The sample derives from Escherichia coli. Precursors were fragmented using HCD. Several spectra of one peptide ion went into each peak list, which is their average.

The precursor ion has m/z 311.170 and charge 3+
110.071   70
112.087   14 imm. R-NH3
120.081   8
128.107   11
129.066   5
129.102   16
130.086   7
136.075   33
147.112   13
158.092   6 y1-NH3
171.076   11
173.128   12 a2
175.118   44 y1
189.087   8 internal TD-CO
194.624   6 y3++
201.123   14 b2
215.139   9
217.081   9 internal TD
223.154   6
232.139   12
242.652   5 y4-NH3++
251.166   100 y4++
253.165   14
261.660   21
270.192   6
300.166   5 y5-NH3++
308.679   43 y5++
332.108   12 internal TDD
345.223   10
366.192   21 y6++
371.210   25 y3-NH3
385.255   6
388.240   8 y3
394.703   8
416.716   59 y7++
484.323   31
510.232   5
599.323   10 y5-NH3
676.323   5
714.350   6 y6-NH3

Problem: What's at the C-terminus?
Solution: Arginine [R].

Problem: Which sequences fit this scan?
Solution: VTDDIGRR (confident, 99%)

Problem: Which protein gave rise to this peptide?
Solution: Leucine--tRNA ligase (leuS, P07813), residues 712 to 719.